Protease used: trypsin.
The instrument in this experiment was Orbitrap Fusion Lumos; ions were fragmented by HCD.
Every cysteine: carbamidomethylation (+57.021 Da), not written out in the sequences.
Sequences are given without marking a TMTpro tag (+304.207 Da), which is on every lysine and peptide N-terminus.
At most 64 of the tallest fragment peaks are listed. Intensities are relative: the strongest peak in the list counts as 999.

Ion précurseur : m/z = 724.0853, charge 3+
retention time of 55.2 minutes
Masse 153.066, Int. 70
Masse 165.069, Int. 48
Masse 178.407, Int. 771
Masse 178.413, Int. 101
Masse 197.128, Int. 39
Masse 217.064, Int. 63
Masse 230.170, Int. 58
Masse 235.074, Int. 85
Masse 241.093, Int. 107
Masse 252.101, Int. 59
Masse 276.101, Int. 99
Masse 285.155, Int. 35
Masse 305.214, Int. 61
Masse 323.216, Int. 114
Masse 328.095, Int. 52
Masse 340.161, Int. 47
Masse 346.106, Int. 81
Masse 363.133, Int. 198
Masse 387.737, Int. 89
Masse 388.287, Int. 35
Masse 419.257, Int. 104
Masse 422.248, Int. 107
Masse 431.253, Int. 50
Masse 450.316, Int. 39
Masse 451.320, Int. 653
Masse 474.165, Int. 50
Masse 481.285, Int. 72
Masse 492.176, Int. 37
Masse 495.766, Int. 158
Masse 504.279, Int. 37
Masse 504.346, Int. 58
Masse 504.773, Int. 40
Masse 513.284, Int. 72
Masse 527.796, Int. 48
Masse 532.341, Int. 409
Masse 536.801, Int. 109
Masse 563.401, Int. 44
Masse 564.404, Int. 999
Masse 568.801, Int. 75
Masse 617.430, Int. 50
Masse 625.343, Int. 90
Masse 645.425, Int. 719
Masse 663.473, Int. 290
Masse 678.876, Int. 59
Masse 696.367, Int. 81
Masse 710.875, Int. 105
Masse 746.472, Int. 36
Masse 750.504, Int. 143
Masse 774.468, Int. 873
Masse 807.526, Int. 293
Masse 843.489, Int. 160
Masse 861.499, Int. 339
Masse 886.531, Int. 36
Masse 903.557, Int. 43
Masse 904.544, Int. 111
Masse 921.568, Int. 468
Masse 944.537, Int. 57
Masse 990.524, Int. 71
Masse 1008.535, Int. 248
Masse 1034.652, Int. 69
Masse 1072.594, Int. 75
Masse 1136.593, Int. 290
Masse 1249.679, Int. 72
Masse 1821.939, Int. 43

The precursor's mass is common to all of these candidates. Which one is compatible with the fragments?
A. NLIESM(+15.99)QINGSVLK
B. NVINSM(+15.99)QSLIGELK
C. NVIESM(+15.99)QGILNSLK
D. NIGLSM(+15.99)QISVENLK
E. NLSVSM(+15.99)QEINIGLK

NLIESM(+15.99)QINGSVLK, listed as A.

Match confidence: confident
Ion assignments: y(1) at 451.320, y(2) at 564.404, y(3) at 663.473, y(4) at 750.504, y(5) at 807.526, y(6) at 921.568, y(7) at 1034.652, b(1) at 419.257, b(2) at 532.341, b(3) at 645.425, b(4) at 774.468, b(5) at 861.499, b(6) at 1008.535, b(7) at 1136.593, b(8) at 1249.679, y(6)-H2O at 903.557, y(6)-NH3 at 904.544, b(5)-H2O at 843.489, b(6)-CH4SO at 944.537, b(6)-H2O at 990.524, b(7)-CH4SO at 1072.594, a(2) at 504.346, a(3) at 617.430, a(4) at 746.472, int SM(+15.99)-H2O at 217.064, int SM(+15.99) at 235.074, int M(+15.99)Q at 276.101, int ING at 285.155, int SM(+15.99)Q at 363.133, int ESM(+15.99)Q at 492.176, cleaved tag at 305.214